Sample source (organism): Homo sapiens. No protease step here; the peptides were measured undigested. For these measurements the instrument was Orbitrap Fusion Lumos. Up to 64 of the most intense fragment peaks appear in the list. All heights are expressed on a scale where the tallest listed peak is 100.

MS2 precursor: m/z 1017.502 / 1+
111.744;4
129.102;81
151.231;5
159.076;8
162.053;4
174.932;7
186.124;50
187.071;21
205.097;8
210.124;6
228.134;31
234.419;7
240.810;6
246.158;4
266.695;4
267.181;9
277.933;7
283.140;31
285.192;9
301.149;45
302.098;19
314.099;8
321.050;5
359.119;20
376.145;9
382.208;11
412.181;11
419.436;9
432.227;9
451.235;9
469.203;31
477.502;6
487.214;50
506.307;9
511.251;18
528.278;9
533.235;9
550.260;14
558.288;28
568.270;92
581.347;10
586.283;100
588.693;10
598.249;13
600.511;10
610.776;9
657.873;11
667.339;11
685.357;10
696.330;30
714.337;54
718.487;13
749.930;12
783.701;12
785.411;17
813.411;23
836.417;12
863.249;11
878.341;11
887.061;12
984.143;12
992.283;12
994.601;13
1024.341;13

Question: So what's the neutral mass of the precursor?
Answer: Using (m/z − 1.00728) × 1, the mass is 1016.495 Da.

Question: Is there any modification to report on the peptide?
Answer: No, there is none to report.

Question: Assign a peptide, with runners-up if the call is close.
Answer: GEDGKVQVW (0.99)

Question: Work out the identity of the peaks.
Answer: {"205.097": "y1", "432.227": "y3", "187.071": "b2", "302.098": "b3", "359.119": "b4", "487.214": "b5", "586.283": "b6", "714.337": "b7", "813.411": "b8", "469.203": "b5-H2O", "568.270": "b6-H2O", "696.330": "b7-H2O", "159.076": "a2", "558.288": "a6", "785.411": "a8", "186.124": "GK internal", "228.134": "VQ internal", "285.192": "GKV internal", "301.149": "DGK internal"}

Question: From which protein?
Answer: Telomerase protein component 1 (TEP1, Q99973), residues 1903 to 1911.

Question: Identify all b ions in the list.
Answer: b2, b3, b4, b5, b6, b7 and b8.

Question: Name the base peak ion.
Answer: m/z 586.283 represents b6, namely the first 6 residues (GEDGKV), charge 1+.

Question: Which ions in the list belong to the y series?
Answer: y1 and y3.